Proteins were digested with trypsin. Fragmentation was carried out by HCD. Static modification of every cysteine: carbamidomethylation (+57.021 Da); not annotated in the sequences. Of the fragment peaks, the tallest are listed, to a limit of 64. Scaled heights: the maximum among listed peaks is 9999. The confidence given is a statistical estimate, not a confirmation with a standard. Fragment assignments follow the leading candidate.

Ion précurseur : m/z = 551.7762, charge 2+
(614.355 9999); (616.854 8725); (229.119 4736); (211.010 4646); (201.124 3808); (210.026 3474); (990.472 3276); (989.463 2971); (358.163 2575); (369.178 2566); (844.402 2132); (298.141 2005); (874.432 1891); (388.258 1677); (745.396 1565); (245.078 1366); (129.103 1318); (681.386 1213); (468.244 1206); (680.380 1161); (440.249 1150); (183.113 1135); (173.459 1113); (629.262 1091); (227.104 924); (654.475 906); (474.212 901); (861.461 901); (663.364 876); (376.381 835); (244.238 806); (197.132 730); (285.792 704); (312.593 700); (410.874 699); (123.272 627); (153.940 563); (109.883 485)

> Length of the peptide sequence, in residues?
10 residues.

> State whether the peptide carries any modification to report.
No modification to report.

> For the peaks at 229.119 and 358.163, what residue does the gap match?
With a residue mass of 129.043, glutamate (E) matches the gap of 129.044.

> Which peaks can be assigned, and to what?
388.258 y4
614.355 y6
745.396 y7
874.432 y8
989.463 y9
229.119 b2
358.163 b3
129.103 y1-H2O
201.124 a2
298.141 internal PEA
369.178 internal PEAA
990.472 y9 13C

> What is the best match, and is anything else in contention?
IDEMPEAAVK
Match probability: 0.99
Close rivals: none in contention

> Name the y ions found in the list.
y4, y6, y7, y8 and y9.

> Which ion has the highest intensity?
The ion y6 gives the peak at m/z 614.355; it corresponds to the last 6 residues (PEAAVK), charge 1+.

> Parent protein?
Hepatoma-derived growth factor (HDGF, P51858), residues 30 to 39.